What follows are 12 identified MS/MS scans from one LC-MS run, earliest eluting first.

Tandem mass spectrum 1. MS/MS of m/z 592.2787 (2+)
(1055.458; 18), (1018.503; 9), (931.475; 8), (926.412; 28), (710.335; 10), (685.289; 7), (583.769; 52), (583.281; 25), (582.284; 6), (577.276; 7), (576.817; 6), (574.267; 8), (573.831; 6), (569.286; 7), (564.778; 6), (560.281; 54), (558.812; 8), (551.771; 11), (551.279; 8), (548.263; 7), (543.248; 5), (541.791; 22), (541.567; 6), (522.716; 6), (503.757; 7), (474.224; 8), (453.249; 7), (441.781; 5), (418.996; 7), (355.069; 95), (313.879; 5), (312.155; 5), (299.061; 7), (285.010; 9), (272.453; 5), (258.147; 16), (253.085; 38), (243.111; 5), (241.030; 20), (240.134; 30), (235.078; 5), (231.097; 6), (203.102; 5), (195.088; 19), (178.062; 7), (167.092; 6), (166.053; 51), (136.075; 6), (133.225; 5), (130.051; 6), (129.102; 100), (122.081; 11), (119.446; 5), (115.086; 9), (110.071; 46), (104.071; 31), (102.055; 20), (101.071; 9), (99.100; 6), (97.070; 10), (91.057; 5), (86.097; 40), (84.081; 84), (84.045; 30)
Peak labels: y1 166.053, y2 253.085, y5^2+ 312.155, y6 710.335, y8 926.412, y9 1055.458, b2 258.147, b4 474.224, b8 931.475, b9 1018.503, y2-H2O 235.078, b2-H2O 240.134, b5-H2O 543.248, precursor-CH4SO^2+ 560.281, precursor-H2O^2+ 583.281, precursor-NH3^2+ 583.769, immonium E-H2O 84.045, immonium K-NH3 84.081, immonium L/I 86.097, immonium E 102.055
Rank 1: KETDSKELSM[Oxidation] (confidence 0.99)
Calculated mass: 1182.5438 Da; Cleavages seen: 6 of 9; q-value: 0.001; Order not shown by the fragments: T3-D4, K6-L8

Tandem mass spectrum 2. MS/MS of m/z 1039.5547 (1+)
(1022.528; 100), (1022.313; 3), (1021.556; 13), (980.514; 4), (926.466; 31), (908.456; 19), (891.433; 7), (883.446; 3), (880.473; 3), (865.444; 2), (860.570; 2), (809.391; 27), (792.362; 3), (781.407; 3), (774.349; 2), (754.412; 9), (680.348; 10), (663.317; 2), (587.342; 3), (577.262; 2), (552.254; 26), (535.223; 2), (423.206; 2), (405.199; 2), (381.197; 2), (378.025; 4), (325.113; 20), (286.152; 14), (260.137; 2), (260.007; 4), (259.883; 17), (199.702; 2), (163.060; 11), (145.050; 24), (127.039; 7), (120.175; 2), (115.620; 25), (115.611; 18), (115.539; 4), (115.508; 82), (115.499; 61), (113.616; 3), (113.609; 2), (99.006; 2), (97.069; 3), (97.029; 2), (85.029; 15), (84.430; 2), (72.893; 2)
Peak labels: y6 754.412, y7 883.446, b2 286.152, b3 423.206, b4 552.254, b5 680.348, b6 809.391, b7 908.456, y7-H2O 865.444, b4-NH3 535.223, b5-NH3 663.317, b6-NH3 792.362, b7-NH3 891.433, precursor-H2O 1021.556, precursor-NH3 1022.528
Rank 1: REHEKEVL (confidence 0.99)
Calculated mass: 1038.5458 Da; Cleavages seen: 7 of 7; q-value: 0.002; Order not shown by the fragments: none

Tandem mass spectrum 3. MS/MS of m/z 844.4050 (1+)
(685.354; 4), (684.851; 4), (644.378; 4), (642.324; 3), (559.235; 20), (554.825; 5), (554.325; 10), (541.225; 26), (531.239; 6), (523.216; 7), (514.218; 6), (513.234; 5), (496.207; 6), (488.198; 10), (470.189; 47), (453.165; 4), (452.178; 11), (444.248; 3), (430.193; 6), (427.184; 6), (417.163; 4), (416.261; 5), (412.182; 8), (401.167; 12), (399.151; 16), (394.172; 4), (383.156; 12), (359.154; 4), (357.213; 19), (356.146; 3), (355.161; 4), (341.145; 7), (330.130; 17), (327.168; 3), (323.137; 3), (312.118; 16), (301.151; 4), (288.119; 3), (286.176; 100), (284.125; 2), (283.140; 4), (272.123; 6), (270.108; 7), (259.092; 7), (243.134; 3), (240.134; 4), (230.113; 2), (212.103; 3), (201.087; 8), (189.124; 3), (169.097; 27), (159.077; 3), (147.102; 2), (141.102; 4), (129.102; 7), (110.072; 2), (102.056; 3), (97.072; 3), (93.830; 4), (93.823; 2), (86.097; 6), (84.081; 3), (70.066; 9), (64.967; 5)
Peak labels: y2 189.124, y3 286.176, y4 357.213, y5 444.248, b2 259.092, b3 330.130, b4 401.167, b5 488.198, b6 559.235, b4-H2O 383.156, b5-H2O 470.189, b6-H2O 541.225, a1 102.056, a6 531.239, int(AP-CO) 141.102, int(AS) 159.077, int(AP) 169.097, int(EA) 201.087, int(AAS-H2O) 212.103, int(AAS) 230.113, int(APA) 240.134, int(EAA) 272.123, int(AASA) 301.151, int(ASAP) 327.168, int(EAAS) 359.154, immonium P 70.066
Rank 1: EEAASAPAV (confidence 0.99)
Calculated mass: 843.3974 Da; Cleavages seen: 6 of 8; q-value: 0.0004; Order not shown by the fragments: A8-V9

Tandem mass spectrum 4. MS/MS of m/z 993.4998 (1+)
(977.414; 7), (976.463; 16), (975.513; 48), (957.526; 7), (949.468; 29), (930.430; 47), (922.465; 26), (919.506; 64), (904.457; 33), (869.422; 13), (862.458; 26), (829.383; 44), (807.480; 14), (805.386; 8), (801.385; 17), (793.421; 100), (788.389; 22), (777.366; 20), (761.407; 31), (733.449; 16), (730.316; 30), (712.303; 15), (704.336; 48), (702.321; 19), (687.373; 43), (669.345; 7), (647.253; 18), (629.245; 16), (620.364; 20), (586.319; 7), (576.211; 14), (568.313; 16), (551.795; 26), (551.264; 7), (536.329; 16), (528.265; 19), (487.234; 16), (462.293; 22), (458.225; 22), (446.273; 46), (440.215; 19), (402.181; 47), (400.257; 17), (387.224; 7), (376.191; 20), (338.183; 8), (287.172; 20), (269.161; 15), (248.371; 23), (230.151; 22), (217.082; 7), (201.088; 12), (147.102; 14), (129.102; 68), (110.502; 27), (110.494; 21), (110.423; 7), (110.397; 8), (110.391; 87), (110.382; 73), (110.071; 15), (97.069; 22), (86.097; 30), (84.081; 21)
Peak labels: y4 446.273, y7 793.421, y8 922.465, b2 201.088, b6 704.336, b7 805.386, b8 904.457
Rank 1: AEFAERTVA (confidence 0.99)
Calculated mass: 992.4927 Da; Cleavages seen: 6 of 8; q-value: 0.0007; Order not shown by the fragments: F3-E5

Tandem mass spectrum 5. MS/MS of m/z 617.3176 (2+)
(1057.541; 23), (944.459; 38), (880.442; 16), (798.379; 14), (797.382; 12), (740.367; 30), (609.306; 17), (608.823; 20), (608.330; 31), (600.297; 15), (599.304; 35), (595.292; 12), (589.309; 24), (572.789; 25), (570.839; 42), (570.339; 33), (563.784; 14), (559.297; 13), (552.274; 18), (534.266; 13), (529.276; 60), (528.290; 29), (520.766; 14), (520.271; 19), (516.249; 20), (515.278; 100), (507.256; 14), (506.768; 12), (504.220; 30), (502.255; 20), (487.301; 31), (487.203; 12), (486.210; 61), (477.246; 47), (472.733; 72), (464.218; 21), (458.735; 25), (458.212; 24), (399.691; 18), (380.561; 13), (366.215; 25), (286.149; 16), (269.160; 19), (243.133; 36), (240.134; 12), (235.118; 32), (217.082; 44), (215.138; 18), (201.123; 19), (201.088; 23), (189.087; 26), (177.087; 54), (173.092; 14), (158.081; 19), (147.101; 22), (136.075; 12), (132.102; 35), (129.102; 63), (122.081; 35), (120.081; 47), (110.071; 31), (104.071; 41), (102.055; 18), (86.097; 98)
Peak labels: y2 177.087, b2 286.149, b4 528.290, b6 740.367, b7 797.382, b8 944.459, b8^2+ 472.733, b9 1057.541, b9^2+ 529.276, b10^2+ 572.789, b8-NH3^2+ 464.218, b9-H2O^2+ 520.271, b9-NH3^2+ 520.766, b10-H2O^2+ 563.784, immonium L/I 86.097, immonium E 102.055, immonium F 120.081
Rank 1: REKNPDGFLSA (confidence 0.99)
Calculated mass: 1232.6149 Da; Cleavages seen: 7 of 10; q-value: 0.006; Order not shown by the fragments: R1-E2, K3-N4, P5-D6

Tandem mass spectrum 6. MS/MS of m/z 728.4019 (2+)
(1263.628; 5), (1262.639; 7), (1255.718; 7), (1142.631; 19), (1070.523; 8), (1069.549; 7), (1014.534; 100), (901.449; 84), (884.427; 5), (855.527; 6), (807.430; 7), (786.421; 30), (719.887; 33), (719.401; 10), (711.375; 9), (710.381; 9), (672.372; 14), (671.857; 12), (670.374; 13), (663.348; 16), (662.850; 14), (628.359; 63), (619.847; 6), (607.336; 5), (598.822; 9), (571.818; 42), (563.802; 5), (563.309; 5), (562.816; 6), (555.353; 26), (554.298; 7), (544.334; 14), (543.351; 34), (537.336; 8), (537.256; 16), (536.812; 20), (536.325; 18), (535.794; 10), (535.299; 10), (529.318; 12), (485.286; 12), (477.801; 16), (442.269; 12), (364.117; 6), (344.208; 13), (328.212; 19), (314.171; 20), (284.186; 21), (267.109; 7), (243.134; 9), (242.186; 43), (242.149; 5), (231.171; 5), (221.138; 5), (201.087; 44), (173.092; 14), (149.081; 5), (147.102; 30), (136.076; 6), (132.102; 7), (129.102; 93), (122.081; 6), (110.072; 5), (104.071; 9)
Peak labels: y1 132.102, y5 672.372, y6 786.421, y7 901.449, y8 1014.534, y9 1142.631, y9^2+ 571.818, y10 1255.718, y10^2+ 628.359, b2 201.087, b3 314.171, b4 442.269, b5 555.353, b6 670.374, b10^2+ 598.822, b11^2+ 662.850, y2-H2O 242.149, y2-NH3 243.134, y7-NH3 884.427, y9-H2O^2+ 562.816, y9-NH3^2+ 563.309, y10-NH3^2+ 619.847, b5-H2O 537.336, a2 173.092, precursor-H2O^2+ 719.401, precursor-NH3^2+ 719.887, int(LK) 242.186, b11^2+ isotope 663.348
Rank 1: AELKIDNQRQQL (confidence 0.99)
Calculated mass: 1454.7841 Da; Cleavages seen: 8 of 11; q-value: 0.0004; Order not shown by the fragments: A1-E2, Q8-Q10

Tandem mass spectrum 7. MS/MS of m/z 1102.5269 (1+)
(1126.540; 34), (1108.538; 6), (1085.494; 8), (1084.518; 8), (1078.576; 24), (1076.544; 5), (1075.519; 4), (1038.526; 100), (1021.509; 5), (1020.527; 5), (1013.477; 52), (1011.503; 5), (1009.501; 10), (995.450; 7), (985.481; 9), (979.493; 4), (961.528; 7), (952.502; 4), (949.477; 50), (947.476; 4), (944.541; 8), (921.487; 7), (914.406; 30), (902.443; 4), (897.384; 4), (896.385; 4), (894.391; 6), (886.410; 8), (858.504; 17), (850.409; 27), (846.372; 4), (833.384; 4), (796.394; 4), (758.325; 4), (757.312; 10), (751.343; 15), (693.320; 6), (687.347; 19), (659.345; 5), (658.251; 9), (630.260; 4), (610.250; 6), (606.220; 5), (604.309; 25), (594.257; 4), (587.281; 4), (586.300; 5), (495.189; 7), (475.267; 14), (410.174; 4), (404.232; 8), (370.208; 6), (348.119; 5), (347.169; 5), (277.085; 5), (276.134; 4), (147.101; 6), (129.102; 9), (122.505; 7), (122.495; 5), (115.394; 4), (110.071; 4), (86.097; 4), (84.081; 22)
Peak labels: y7 846.372, b3 404.232, b4 475.267, b5 604.309, b6 751.343, b7 914.406, b8 1013.477, y5-H2O 610.250, b5-H2O 586.300, b5-NH3 587.281, b6-CH4SO 687.347, b7-CH4SO 850.409, b7-NH3 897.384, b8-CH4SO 949.477, a7 886.410, a8 985.481, precursor-CH4SO 1038.526, precursor-H2O 1084.518, precursor-NH3 1085.494, int(QFA) 347.169, int(M[Oxidation]YV) 410.174, int(FAEM[Oxidation]) 495.189, immonium K-NH3 84.081
Rank 1: KQFAEM[Oxidation]YVA (confidence 0.99)
Calculated mass: 1101.5165 Da; Cleavages seen: 7 of 8; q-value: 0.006; Order not shown by the fragments: K1-Q2

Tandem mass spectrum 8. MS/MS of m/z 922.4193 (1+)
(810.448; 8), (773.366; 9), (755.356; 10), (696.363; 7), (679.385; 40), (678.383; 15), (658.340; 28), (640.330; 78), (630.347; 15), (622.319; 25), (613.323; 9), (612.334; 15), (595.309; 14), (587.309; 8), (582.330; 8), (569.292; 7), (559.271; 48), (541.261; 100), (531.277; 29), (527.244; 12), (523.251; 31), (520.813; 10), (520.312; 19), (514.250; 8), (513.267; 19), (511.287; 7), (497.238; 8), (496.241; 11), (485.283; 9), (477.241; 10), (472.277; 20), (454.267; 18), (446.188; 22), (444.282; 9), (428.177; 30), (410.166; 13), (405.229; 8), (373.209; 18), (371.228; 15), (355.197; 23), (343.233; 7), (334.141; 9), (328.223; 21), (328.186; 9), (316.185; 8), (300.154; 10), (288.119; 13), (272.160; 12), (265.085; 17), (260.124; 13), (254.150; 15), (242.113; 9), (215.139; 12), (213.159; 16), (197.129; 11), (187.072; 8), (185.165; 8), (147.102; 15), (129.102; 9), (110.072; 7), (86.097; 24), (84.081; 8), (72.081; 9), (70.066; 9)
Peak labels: y2 265.085, y4 477.241, b2 187.072, b3 288.119, b5 446.188, b6 559.271, b7 658.340, b8 773.366, b5-H2O 428.177, b6-H2O 541.261, b7-H2O 640.330, b8-H2O 755.356, a3 260.124, a6 531.277, a7 630.347, int(GTL-H2O) 254.150, int(GTL) 272.160, int(LVD) 328.186, int(GTLV) 371.228, int(TGTL) 373.209, immonium V 72.081, immonium L/I 86.097
Rank 1: GETGTLVDM (confidence 0.99)
Calculated mass: 921.4113 Da; Cleavages seen: 6 of 8; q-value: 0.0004; Order not shown by the fragments: G1-E2, G4-T5

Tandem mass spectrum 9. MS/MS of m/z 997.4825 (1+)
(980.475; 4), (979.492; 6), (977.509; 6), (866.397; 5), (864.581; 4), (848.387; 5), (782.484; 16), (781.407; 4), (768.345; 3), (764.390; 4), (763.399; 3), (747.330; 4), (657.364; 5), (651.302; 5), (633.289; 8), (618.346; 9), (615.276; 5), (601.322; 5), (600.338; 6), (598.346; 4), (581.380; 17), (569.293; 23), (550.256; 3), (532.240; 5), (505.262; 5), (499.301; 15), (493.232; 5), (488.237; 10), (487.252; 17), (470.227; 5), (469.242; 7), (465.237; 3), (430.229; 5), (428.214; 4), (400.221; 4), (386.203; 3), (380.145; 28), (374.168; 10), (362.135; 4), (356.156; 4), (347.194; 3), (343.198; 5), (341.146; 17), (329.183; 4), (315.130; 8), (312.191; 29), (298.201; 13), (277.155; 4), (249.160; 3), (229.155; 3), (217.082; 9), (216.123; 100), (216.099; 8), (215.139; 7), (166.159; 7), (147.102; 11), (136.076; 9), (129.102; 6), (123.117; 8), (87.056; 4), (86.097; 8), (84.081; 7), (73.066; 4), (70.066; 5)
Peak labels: y3 347.194, y5 505.262, y6 618.346, y7 781.407, b2 217.082, b3 380.145, b4 493.232, b5 550.256, b6 651.302, b8 866.397, y2-H2O 215.139, y3-H2O 329.183, y4-H2O 430.229, y5-H2O 487.252, y5-NH3 488.237, y6-H2O 600.338, y6-NH3 601.322, y7-H2O 763.399, y7-NH3 764.390, b5-H2O 532.240, b6-H2O 633.289, b7-H2O 747.330, b8-H2O 848.387, a4 465.237, precursor-H2O 979.492, precursor-NH3 980.475, int(GTNT) 374.168, int(LGTN) 386.203, immonium L/I 86.097, immonium N 87.056, immonium Y 136.076
Rank 1: SEYLGTNTL (confidence 0.99)
Calculated mass: 996.4764 Da; Cleavages seen: 6 of 8; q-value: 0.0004; Order not shown by the fragments: S1-E2, N7-T8
Likely interfering peptide: AENIPENPL/1 at m/z 996.50, with y2 229.155, b3 315.130, y3 343.198, b4 428.214, y5 569.293

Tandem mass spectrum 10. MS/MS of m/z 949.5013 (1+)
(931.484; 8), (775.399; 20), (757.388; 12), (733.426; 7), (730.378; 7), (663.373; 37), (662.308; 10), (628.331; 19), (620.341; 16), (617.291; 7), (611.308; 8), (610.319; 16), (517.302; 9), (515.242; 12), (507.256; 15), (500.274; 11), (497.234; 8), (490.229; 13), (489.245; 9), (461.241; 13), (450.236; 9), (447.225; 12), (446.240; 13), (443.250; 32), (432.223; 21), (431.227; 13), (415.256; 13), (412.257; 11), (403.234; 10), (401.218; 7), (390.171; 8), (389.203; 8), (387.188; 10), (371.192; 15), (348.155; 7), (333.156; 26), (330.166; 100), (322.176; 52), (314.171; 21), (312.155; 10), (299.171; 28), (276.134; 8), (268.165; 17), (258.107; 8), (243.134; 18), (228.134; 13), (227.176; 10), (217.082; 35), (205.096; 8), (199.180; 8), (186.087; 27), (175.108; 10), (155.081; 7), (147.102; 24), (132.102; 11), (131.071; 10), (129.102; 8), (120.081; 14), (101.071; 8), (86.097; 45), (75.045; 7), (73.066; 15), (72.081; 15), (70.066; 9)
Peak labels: y2 175.108, y3 322.176, y4 450.236, y5 507.256, y6 620.341, y7 733.426, b2 217.082, b3 330.166, b4 443.250, b5 500.274, b6 628.331, b7 775.399, y4-H2O 432.223, y5-NH3 490.229, b6-H2O 610.319, b6-NH3 611.308, b7-H2O 757.388, a4 415.256, precursor-H2O 931.484, int(GQ) 186.087, int(LI-CO) 199.180, int(FG) 205.096, int(LI) 227.176, int(EL) 243.134, int(QF) 276.134, int(IGQ) 299.171, int(GQF) 333.156, int(LIGQ) 412.257, int(IGQF) 446.240, immonium V 72.081, immonium L/I 86.097, immonium Q 101.071, immonium F 120.081
Rank 1: SELIGQFGV (confidence 0.99)
Calculated mass: 948.4916 Da; Cleavages seen: 6 of 8; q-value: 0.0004; Order not shown by the fragments: S1-E2, G8-V9

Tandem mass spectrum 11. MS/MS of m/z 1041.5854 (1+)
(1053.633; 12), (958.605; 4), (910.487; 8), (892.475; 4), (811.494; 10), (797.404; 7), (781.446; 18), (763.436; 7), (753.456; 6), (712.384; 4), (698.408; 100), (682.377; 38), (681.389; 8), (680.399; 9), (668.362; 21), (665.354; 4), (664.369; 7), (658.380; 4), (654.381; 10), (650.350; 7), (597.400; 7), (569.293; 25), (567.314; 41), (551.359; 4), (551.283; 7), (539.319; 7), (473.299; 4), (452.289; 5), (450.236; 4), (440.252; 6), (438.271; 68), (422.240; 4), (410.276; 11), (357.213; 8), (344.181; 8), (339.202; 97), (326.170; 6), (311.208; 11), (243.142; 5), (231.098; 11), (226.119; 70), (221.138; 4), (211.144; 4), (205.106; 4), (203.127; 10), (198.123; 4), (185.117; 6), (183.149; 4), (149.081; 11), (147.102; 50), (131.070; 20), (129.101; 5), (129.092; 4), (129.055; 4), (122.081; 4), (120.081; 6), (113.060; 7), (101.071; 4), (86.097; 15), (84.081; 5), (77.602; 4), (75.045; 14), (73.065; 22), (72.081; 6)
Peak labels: y4 473.299, y6 698.408, y7 811.494, b2 231.098, b3 344.181, b5 569.293, b6 682.377, b7 781.446, b8 910.487, y6-H2O 680.399, b5-H2O 551.283, b6-H2O 664.369, b6-NH3 665.354, b7-H2O 763.436, b8-H2O 892.475, a6 654.381, a7 753.456, int(IPQ) 339.202, int(PQIV) 438.271, int(IPQI) 452.289, int(PQIVE) 567.314, immonium V 72.081, immonium L/I 86.097, immonium Q 101.071
Rank 1: TEIPQIVEI (confidence 0.99)
Calculated mass: 1040.5754 Da; Cleavages seen: 6 of 8; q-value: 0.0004; Order not shown by the fragments: T1-E2, P4-Q5

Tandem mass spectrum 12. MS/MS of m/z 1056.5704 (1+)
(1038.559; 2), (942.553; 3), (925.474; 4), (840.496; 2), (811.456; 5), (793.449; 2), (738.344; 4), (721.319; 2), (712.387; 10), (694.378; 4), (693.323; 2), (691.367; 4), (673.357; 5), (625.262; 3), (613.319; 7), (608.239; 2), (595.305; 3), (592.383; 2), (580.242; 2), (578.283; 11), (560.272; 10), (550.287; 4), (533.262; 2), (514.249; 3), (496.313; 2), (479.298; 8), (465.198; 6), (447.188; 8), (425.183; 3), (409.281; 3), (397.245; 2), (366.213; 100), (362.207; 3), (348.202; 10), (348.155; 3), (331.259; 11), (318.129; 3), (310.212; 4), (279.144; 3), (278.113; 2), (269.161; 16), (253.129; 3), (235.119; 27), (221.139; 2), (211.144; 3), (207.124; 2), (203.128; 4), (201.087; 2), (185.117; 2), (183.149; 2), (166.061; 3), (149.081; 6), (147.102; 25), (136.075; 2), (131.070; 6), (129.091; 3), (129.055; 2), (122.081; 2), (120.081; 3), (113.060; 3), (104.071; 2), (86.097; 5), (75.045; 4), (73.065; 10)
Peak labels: y2 269.161, y3 366.213, y4 479.298, y5 592.383, y7 840.496, b3 318.129, b4 465.198, b5 578.283, b6 691.367, b8 925.474, y3-H2O 348.202, b4-H2O 447.188, b5-H2O 560.272, b6-H2O 673.357, a5 550.287, precursor-H2O 1038.559, int(LP-CO) 183.149, int(PH-CO) 207.124, int(LP) 211.144, int(PH) 235.119, int(TFL) 362.207, immonium L/I 86.097, immonium F 120.081
Rank 1: SETFLLPHL (confidence 0.99)
Calculated mass: 1055.5651 Da; Cleavages seen: 7 of 8; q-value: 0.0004; Order not shown by the fragments: S1-E2

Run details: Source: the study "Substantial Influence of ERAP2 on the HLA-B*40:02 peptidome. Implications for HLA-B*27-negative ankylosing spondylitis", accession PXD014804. The sample was sourced from Homo sapiens. Experimental condition: strain: HMy2.C1R transfected with HLA-B*40:02; material: B lymphoblastoid cells; extract: HLA class I-bound peptides (W6/32 immunoaffinity, acid elution). A protease was not used on the sample before the peptides were measured. Instrument: Q Exactive (fragmentation by HCD).